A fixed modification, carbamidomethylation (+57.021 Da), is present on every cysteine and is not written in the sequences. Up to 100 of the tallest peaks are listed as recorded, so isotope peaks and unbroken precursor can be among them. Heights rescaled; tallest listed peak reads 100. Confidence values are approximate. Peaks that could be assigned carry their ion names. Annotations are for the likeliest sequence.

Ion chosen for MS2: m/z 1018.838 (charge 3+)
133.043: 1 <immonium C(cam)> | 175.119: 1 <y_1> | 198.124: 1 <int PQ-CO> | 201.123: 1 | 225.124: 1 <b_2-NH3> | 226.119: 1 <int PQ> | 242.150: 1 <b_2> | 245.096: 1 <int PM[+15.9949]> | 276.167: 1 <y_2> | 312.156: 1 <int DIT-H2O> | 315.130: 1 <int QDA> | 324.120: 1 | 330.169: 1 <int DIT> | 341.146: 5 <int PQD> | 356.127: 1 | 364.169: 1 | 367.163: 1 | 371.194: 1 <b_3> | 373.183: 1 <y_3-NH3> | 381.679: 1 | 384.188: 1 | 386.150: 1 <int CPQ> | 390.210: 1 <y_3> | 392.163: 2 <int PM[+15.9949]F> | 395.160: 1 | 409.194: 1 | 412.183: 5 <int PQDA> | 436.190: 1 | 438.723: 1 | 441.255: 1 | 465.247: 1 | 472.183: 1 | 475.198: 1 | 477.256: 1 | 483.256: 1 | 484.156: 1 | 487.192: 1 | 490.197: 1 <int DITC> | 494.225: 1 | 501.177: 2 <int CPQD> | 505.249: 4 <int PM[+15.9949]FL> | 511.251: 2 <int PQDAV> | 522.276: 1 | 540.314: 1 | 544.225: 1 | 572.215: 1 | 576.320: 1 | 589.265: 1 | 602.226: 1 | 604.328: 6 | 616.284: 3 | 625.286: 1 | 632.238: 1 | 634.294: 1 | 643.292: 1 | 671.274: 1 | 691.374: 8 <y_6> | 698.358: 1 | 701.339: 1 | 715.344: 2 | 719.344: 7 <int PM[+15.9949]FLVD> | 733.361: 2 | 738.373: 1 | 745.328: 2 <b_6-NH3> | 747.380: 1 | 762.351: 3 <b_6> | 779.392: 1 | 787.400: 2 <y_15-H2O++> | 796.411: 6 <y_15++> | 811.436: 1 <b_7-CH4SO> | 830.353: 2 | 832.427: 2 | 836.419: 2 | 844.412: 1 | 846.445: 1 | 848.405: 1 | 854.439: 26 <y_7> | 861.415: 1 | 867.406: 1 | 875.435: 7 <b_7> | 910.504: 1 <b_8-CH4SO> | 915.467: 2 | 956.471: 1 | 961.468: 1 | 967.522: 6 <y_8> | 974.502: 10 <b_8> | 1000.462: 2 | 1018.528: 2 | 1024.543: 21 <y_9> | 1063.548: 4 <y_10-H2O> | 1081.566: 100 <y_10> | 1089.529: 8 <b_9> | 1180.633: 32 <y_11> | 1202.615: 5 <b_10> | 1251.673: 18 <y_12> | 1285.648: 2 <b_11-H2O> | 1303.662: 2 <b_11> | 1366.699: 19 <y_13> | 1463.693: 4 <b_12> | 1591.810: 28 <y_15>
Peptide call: LQEPM[+15.9949]FLVDITCPQDAVGGIYSTLNTR (99%)
Chemical formula: C133H212N34O44S2
Monoisotopic mass: 3053.4838 Da
Explained intensity: 87%
Bonds covered: 20 of 26
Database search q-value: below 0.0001
Protein match: Elongation factor 2, putative (BN1205_043820, B6KID3)
Species: Toxoplasma gondii
Precursor neutral mass: 3053.492 Da
Order taken from the database: L1-Q2, P4-F6, P13-Q14, S22-L24

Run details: Organisms in this study: Homo sapiens and Toxoplasma gondii RH. Conditions of this sample: strain: RH AP2XII-1 mAID / AP2XI-2 mAID; material: infected human foreskin fibroblast cells; genotype: AP2XII-1 and AP2XI-2 conditional double knockdown (auxin-inducible degron); treatment: indole-3-acetic acid (AP2 depletion); time: 48 h; medium: DMEM with 10% fetal bovine serum. Proteins were subjected to digestion with trypsin. Data were collected on Q Exactive HF.